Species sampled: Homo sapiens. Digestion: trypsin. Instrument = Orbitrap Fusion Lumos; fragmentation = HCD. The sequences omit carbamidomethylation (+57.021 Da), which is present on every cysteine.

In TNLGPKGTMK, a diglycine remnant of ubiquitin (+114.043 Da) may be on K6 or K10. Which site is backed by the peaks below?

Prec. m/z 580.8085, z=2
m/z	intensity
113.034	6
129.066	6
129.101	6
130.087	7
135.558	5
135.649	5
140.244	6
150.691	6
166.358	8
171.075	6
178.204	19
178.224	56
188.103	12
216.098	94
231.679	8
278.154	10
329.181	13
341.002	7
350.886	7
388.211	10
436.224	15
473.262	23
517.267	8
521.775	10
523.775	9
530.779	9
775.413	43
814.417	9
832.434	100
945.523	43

The answer is K6, corresponding to TNLGPK[+114.0429]GTMK. Agreement with y2+ at 278.154 and y4+ at 436.224 is found for K6 but not for K10.

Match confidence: 99%
Labelled peaks:
ion	m/z
y1-H2O+	129.101
y1-NH3+	130.087
a2+	188.103
b2+	216.098
y2+	278.154
b3+	329.181
y6++	388.211
y4+	436.224
y8++	473.262
y9-NH3++	521.775
y6+	775.413
y7-H2O+	814.417
y7+	832.434
y8+	945.523